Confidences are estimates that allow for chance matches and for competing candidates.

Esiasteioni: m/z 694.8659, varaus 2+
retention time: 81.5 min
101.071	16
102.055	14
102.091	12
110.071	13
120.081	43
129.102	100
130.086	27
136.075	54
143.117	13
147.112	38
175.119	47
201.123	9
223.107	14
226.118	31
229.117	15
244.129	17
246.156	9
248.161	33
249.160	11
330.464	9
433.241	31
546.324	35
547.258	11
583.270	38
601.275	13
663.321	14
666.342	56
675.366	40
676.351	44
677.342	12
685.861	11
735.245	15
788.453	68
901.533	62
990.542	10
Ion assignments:
101.071,Q immonium
102.055,a1
129.102,y1-H2O
130.086,y1-NH3
147.112,y1
244.129,internal-DK
248.161,y2
433.241,y4
546.324,y5
583.270,b5-H2O
601.275,b5
675.366,y6
685.861,precursor-H2O(2+)
788.453,y7
901.533,y8
Proposed sequence: EDDKLLELGQTK (99%)
Mods: none; Molecular formula: C59H101N15O23; Monoisotopic mass: 1387.7195 Da; Precursor error: -1.6 ppm; Intensity explained: 55%; Bond coverage: 7 of 11; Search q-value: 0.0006; Taxon: Saccharomyces cerevisiae; Observed mass: 1387.717 Da; Stretches of unproven order: E1-K4, G9-Q10

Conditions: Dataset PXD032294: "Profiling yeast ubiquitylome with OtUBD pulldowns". The sample comes from Saccharomyces cerevisiae. Sample conditions: material: whole cell lysate, affinity pulldown eluate; medium: YPD; time: mid-exponential phase. Proteins were digested with trypsin. MS/MS acquired on Q Exactive.